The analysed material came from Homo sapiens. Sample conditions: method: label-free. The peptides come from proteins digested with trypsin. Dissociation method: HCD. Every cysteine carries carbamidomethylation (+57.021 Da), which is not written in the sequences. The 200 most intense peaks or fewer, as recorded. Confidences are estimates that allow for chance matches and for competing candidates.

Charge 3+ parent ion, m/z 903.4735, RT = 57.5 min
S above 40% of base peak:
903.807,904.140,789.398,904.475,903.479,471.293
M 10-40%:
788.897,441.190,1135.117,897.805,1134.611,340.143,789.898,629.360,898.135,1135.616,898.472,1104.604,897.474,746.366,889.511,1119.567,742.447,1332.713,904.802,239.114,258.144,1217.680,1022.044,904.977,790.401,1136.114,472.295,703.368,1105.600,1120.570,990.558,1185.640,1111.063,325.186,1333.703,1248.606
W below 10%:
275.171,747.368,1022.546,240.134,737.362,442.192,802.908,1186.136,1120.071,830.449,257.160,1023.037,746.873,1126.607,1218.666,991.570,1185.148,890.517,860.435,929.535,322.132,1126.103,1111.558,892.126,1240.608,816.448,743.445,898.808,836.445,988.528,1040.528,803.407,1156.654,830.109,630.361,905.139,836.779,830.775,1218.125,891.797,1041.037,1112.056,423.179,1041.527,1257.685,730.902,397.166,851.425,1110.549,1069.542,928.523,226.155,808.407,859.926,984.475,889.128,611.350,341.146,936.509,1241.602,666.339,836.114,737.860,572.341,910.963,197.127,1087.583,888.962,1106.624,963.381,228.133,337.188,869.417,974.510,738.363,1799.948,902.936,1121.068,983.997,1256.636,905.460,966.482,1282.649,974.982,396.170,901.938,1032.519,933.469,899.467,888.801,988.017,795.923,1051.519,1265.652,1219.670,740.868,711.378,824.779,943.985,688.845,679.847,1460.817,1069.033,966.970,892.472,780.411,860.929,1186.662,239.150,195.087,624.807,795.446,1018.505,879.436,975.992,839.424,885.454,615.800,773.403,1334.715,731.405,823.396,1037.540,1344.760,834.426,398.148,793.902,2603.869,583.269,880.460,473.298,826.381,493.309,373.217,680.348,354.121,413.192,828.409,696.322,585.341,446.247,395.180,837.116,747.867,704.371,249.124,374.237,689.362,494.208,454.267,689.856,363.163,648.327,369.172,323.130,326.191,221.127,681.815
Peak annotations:
| m/z | ion |
|---|---|
| 275.171 | y2 |
| 374.237 | y3 |
| 471.293 | y4 |
| 572.341 | y5 |
| 629.360 | y6 |
| 742.447 | y7 |
| 889.511 | y8 |
| 990.558 | y9 |
| 1104.604 | y10 |
| 1217.680 | y11 |
| 1332.713 | y12 |
| 1460.817 | y13 |
| 730.902 | y13^2 |
| 1022.044 | y19^2 |
| 1134.611 | y21^2 |
| 1185.148 | y22^2 |
| 836.114 | y23^3 |
| 340.143 | b3 |
| 441.190 | b4 |
| 666.339 | b6 |
| 834.426 | b8 |
| 1119.567 | b11 |
| 1248.606 | b12 |
| 624.807 | b12^2 |
| 688.845 | b13^2 |
| 746.366 | b14^2 |
| 802.908 | b15^2 |
| 859.926 | b16^2 |
| 983.997 | b18^2 |
| 1040.528 | b19^2 |
| 1069.033 | b20^2 |
| 257.160 | y2-H2O |
| 258.144 | y2-NH3 |
| 454.267 | y4-NH3 |
| 611.350 | y6-H2O |
| 1087.583 | y10-NH3 |
| 1126.103 | y21-NH3^2 |
| 322.132 | b3-H2O |
| 423.179 | b4-H2O |
| 648.327 | b6-H2O |
| 615.800 | b12-H2O^2 |
| 679.847 | b13-H2O^2 |
| 737.362 | b14-H2O^2 |
| 793.902 | b15-H2O^2 |
| 851.425 | b16-NH3^2 |
| 974.982 | b18-H2O^2 |
| 1110.549 | b21-H2O^2 |
| 1111.063 | b21-NH3^2 |
| 897.474 | precursor-H2O^3 |
| 903.479 | precursor^3 |
| 197.127 | int. PV |
| 221.127 | int. TF-CO |
| 226.155 | int. PK |
| 228.133 | int. IN |
| 239.114 | int. HT |
| 249.124 | int. TF |
| 325.186 | int. PVQ |
| 363.163 | int. NTF |
| 493.309 | int. PKPAV |
| 583.269 | int. PAVGEE |
| 326.191 | int. PVQ 13C |
| 341.146 | b3 13C |
| 442.192 | b4 13C |
| 472.295 | y4 13C |
| 473.298 | y4 13C2 |
| 630.361 | y6 13C |
| 680.348 | b13-H2O^2 13C |
| 731.405 | y13^2 13C |
| 737.860 | b14-H2O^2 13C |
| 738.363 | b14-H2O^2 13C2 |
| 743.445 | y7 13C |
| 746.873 | b14^2 13C |
| 747.368 | b14^2 13C2 |
| 747.867 | b14^2 13C3 |
| 803.407 | b15^2 13C |
| 836.445 | y23^3 13C |
| 836.779 | y23^3 13C2 |
| 837.116 | y23^3 13C3 |
| 860.435 | b16^2 13C |
| 860.929 | b16^2 13C2 |
| 890.517 | y8 13C |
| 897.805 | precursor-H2O^3 13C |
| 898.135 | precursor-H2O^3 13C2 |
| 898.472 | precursor-H2O^3 13C3 |
| 903.807 | precursor^3 13C |
| 904.140 | precursor^3 13C2 |
| 904.475 | precursor^3 13C3 |
| 991.570 | y9 13C |
| 1022.546 | y19^2 13C |
| 1041.037 | b19^2 13C |
| 1069.542 | b20^2 13C |
| 1105.600 | y10 13C |
| 1111.558 | b21-NH3^2 13C |
| 1112.056 | b21-NH3^2 13C2 |
| 1120.570 | b11 13C |
| 1126.607 | y21-NH3^2 13C |
| 1135.117 | y21^2 13C |
| 1135.616 | y21^2 13C2 |
| 1136.114 | y21^2 13C3 |
| 1185.640 | y22^2 13C |
| 1186.136 | y22^2 13C2 |
Proposed sequence: AMHTPKPAVGEEKDINTFLGTPVQK
Est. probability: 99%
Chemical formula: C120H194N32O37S
Theoretical neutral mass: 2707.4003 Da
Precursor mass error: -0.6 ppm
Matched intensity: 71%
Backbone bonds with an ion: 18 of 24
Taxon: Homo sapiens